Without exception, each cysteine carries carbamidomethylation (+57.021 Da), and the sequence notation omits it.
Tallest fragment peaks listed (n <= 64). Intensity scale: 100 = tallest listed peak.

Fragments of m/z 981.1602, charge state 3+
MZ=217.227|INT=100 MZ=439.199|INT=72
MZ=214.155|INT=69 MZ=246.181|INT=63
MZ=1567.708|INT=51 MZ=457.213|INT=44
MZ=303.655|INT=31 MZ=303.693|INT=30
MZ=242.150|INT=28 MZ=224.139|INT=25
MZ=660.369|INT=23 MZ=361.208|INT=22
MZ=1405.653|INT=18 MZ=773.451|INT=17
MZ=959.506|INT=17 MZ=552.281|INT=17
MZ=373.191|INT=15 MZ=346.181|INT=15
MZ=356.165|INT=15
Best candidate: QLMTILFDNAVKYTDNDGEIWLDVK - probable, 90%
Chemical formula: C133H205N31O42S
Theoretical neutral mass: 2940.4579 Da
Error: +0.3 ppm
Source protein: histidine kinase (IGS65_002630, A0AAX1K4U5)
Protein positions: 330-354
Order not shown by the fragments: Q1-L2, T4-K12, Y13-D17, G18-E19, W21-L22, V24-K25
Annotation: 214.155 (a2); 246.181 (y2); 1567.708 (y13); 457.213 (b4-NH3); 242.150 (b2); 224.139 (b2-H2O); 660.369 (y5); 361.208 (y3); 773.451 (y6); 959.506 (y8); 373.191 (b3); 346.181 (int LMT); 356.165 (b3-NH3)

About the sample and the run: Origin (species): Streptococcus mutans serotype C. Sample details: material: cytoplasmic membrane; medium: Terleckyj defined medium; genotype: wild type. Protein cleavage by trypsin. Run on Q Exactive HF.